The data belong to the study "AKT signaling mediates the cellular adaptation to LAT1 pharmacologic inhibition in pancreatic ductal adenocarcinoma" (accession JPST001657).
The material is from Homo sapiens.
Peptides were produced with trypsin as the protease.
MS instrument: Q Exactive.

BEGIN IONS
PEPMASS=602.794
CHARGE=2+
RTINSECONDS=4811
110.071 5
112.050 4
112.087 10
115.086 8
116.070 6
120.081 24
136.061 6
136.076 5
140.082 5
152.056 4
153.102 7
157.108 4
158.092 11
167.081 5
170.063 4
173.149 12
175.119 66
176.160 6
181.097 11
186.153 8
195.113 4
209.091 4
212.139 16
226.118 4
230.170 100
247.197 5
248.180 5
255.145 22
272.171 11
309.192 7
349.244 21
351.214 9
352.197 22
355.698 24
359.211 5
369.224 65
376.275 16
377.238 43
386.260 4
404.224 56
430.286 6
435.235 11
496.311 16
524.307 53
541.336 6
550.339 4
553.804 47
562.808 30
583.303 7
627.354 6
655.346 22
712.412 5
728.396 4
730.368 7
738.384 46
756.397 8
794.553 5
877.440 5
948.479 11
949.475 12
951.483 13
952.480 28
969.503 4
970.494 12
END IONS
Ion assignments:
112.087: immonium R-NH3
120.081: immonium F
157.108: y1-H2O
158.092: y1-NH3
175.119: y1
195.113: internal PP
230.170: intact tag
255.145: y2-NH3
272.171: y2
349.244: a1
351.214: y3-H2O
352.197: y3-NH3
369.224: y3
377.238: b1
496.311: a2
524.307: b2
553.804: precursor-H3PO4++
583.303: y5-H3PO4
627.354: a3
655.346: b3
730.368: y6-H3PO4
738.384: b4-H3PO4
Assignment: (tmt)-FFMT(ph)PPR
How sure: confident, 99%
Calculated mass: 1203.5715 Da; Matched intensity: 60%; Source protein: Protein lin-9 homolog (LIN9, Q5TKA1); Location: 294-300; Observed mass: 1203.573 Da; Residues the ladder does not order: none